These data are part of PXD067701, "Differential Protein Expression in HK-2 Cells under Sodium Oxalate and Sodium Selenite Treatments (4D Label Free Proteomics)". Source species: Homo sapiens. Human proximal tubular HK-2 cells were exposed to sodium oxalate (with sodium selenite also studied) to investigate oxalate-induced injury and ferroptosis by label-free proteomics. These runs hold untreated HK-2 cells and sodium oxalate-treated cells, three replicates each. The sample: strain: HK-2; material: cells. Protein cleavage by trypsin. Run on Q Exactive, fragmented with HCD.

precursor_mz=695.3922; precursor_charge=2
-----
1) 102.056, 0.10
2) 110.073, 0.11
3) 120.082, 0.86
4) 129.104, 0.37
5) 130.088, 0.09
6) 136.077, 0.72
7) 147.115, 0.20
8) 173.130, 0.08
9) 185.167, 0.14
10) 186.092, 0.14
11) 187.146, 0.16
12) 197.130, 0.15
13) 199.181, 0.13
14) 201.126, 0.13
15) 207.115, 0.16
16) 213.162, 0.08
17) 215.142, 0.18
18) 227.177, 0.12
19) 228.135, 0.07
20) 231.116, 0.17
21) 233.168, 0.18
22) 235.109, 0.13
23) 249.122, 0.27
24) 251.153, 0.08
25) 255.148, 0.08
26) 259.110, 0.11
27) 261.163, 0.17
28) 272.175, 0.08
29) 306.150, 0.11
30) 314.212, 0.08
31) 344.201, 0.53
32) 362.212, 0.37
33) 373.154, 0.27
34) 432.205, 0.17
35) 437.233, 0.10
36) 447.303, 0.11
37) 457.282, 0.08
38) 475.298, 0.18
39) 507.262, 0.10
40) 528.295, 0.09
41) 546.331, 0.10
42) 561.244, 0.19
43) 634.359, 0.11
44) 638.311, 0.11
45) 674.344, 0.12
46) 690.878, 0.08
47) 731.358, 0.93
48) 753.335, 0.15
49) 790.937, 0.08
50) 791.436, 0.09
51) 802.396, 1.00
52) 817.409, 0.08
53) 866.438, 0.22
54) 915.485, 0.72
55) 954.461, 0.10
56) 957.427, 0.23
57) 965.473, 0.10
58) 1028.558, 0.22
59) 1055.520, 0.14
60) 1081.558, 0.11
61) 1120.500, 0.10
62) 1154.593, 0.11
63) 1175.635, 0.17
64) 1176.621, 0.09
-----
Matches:
* ITFLLAGIEC[+57.0215]PR (99%)
PTMs: carbamidomethylation on C10
Elemental formula: C63H104N16O17S
Mass error: +15.3 ppm
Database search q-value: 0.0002
Source protein: Staphylococcal nuclease domain-containing protein 1 (SND1, Q7KZF4)
Taxon: Homo sapiens
Observed mass: 1388.770 Da
Residues whose order the peaks leave open: I1-T2, P11-R12
Annotated peaks: 102.06: E immonium, 120.08: F immonium, 187.15: a2, 197.13: b2-H2O, 199.18: internal-LL-CO, 215.14: b2, 227.18: internal-LL, 233.17: internal-FL-CO, 255.15: y2-NH3, 261.16: internal-FL, 272.18: y2, 344.20: b3-H2O, 362.21: b3, 432.21: y3, 447.30: a4, 457.28: b4-H2O, 475.30: b4, 561.24: y4, 674.34: y5, 731.36: y6, 802.40: y7, 915.49: y8, 1028.56: y9, 1175.64: y10